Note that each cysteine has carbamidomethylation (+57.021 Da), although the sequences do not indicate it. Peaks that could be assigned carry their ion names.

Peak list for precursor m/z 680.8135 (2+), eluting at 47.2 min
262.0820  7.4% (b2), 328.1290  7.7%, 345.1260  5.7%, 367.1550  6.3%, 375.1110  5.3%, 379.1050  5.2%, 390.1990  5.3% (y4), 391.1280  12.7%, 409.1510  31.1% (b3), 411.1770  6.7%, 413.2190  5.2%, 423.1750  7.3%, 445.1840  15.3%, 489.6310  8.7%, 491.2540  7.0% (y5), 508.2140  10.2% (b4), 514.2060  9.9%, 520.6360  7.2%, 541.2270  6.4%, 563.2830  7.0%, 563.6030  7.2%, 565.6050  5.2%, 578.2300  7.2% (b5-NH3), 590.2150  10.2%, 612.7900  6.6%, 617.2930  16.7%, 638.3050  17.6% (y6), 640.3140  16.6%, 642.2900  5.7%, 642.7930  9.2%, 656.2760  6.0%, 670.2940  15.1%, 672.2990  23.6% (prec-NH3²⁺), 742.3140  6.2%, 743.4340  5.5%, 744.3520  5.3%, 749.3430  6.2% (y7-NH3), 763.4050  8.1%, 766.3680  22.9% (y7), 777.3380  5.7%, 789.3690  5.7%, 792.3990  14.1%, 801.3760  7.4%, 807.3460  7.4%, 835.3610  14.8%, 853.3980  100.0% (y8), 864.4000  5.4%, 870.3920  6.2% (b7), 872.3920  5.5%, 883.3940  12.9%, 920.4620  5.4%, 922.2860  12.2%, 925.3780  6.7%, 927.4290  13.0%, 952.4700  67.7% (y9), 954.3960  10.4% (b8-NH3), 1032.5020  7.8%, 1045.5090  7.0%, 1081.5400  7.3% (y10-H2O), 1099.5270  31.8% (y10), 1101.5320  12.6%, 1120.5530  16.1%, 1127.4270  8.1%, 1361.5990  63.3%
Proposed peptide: M[Oxidation]NFVSQFTGDAK [confident, 99%]
Calculated mass: 1359.6129 Da
Precursor mass error: -0.3 ppm
Share of listed intensity explained: 43%
Stretches of unproven order: M1-N2, G9-K12

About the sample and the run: Enzymatic digestion was performed using trypsin. The data come from timsTOF Pro.